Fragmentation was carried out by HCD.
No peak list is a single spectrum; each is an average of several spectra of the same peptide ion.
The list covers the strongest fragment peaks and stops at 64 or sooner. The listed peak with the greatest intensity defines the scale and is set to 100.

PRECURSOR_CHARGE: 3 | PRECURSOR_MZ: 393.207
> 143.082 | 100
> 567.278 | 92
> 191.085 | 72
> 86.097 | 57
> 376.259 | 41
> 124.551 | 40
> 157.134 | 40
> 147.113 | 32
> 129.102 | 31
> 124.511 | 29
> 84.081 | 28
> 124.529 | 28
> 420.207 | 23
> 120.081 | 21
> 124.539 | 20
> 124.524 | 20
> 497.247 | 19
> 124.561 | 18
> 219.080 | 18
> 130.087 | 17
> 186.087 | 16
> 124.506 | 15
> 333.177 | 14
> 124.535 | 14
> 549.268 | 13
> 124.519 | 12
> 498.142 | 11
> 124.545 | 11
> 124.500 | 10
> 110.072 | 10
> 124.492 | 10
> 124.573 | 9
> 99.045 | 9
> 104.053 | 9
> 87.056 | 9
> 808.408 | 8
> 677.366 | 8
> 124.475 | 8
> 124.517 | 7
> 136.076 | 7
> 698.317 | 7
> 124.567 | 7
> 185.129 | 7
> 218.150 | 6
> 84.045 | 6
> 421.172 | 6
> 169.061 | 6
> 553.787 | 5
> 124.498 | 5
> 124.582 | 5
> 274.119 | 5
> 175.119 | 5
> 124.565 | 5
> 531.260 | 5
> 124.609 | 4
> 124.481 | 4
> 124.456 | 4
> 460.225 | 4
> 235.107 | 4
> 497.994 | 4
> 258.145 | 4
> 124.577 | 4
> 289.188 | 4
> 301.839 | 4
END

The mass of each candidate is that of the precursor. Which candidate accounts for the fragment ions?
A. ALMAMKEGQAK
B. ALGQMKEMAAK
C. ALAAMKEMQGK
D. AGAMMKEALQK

(B)

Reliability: high, 99%
Assigned peaks:
imm(L/I)	86.10
a2	157.13
y1	147.11
y1-H2O	129.10
imm(K-NH3)	84.08
y9++	497.25
y1-NH3	130.09
y5	549.27
imm(M)	104.05
y7	808.41
y6	677.37
b2	185.13
y2	218.15
imm(E-H2O)	84.05
y10++	553.79
internal MAA	274.12
y5-H2O	531.26
y8-NH3++	460.23
y3	289.19